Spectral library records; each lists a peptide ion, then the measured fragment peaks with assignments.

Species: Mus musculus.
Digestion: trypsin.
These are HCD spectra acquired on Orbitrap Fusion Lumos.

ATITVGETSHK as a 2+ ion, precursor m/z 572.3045
110.0714  58 imm(H)
120.0810  161
129.1025  441 y1-18
133.0862  313
136.0759  174
147.1130  84 y1
157.0973  91
159.0919  106
169.1338  56
173.0923  61 b2
173.1287  91
175.1192  130
177.1124  82
185.1036  319
187.1444  107
193.0974  277
197.1288  62
199.1080  60
201.1235  75
215.1394  111
221.0925  94
221.1288  905
227.1030  111
235.1080  84
245.0771  68
249.1238  181
253.6508  102
258.1606  71
263.1040  105
268.1662  122 b3-18
272.1246  101
331.2097  125
364.1511  156
369.2000  85
379.2084  60
387.2250  67 b4
389.2055  89
438.7387  105
446.2370  121
466.2419  180
472.2530  54 y4
482.9086  55
486.2628  73 y9^2+
493.1939  104
503.2581  63
511.2520  71
537.2795  510
547.2853  134
562.8116  61
563.3011  61 p-18^2+
624.3365  119
625.3395  143
650.3636  301
658.3168  446 y6
723.4062  53
724.4075  105
757.3853  254 y7
758.4034  69
779.4062  220
858.4327  429 y8
871.4771  102
894.4331  999
971.5172  116 y9
986.5032  240
Match confidence: 0.99